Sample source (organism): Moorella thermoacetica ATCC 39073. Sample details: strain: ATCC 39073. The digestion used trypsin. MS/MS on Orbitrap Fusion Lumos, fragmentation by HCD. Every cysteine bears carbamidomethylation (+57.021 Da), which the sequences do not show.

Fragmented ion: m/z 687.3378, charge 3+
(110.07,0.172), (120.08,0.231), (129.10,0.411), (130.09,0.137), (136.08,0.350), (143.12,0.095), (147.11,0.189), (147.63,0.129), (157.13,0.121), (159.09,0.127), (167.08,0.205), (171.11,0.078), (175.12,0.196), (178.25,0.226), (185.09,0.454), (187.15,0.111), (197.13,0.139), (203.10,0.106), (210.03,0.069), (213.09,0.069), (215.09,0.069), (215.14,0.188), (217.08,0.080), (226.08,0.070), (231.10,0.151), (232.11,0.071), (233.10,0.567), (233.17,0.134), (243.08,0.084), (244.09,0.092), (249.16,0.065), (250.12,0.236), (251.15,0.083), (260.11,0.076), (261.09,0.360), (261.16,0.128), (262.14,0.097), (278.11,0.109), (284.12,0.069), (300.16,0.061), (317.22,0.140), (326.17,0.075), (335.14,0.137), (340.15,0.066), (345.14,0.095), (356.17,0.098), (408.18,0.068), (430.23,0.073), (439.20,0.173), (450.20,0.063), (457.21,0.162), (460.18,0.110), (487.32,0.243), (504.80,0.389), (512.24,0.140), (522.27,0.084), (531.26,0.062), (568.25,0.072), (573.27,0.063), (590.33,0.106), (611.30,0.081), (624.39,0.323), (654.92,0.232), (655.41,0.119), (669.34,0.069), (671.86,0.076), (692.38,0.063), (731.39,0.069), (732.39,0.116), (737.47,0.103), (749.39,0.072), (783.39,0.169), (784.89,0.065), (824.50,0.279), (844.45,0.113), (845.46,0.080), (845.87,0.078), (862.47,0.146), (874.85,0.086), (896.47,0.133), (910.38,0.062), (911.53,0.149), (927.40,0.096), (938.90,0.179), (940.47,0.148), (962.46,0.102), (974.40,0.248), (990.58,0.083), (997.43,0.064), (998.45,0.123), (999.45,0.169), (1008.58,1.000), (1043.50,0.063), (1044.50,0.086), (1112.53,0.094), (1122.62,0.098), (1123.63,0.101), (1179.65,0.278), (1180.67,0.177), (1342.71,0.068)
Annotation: 147.11 (y1 +K), 317.22 (y3 +GI), 487.32 (y5 +GL), 624.39 (y6 +H), 737.47 (y7 +L), 824.50 (y8 +S), 911.53 (y9 +S), 1008.58 (y10 +P), 504.80 (y10^2), 1122.62 (y11 +N), 1179.65 (y12 +G), 590.33 (y12^2), 1342.71 (y13 +Y), 671.86 (y13^2), 261.09 (b2 +EM), 129.10 (y1-18), 130.09 (y1-17), 990.58 (y10-18), 784.89 (y15-17^2), 243.08 (b2-18), 356.17 (b3-18), 457.21 (b4-18), 233.10 (a2), 335.14 (int. NYG), 345.14 (int. TEN), 522.27 (int. PSSLH), 110.07 (immonium H), 136.08 (immonium Y), 1123.63 (y11+i)
Possible identities:
  EMLTENYGNPSSLHGLGIK 90%
PTMs: none; Formula: C89H142N24O30S; Theoretical neutral mass: 2059.0044 Da; Share of listed intensity explained: 43%; Measured neutral mass: 2058.992 Da